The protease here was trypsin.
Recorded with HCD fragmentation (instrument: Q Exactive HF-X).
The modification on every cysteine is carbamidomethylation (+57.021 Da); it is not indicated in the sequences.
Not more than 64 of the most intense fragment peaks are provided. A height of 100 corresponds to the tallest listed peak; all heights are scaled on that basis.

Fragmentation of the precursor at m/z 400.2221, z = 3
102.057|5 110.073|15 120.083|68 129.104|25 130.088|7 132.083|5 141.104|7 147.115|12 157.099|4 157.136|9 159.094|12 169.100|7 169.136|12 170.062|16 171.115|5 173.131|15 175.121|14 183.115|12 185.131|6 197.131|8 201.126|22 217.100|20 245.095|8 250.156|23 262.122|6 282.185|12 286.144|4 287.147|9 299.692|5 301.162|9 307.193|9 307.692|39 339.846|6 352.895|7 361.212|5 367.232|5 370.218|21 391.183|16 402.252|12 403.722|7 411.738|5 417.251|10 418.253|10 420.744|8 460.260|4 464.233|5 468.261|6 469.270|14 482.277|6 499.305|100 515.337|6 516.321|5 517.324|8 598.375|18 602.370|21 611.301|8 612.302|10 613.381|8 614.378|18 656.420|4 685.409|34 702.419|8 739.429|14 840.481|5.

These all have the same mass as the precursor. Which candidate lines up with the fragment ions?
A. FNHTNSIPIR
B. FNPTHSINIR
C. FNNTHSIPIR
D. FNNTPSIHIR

Final answer: B, FNPTHSINIR. The b and y ions that match come to 3 for A, 10 for B, 3 for C and 3 for D.

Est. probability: 0.99
Identified fragments: 110.073 is H immonium | 120.083 is F immonium | 175.121 is y1 | 245.095 is b2-NH3 | 262.122 is b2 | 361.212 is y6-H2O²⁺ | 370.218 is y6²⁺ | 402.252 is y3 | 411.738 is y7-H2O²⁺ | 420.744 is y7²⁺ | 460.260 is y8-H2O²⁺ | 469.270 is y8²⁺ | 515.337 is y4 | 602.370 is y5 | 739.429 is y6 | 840.481 is y7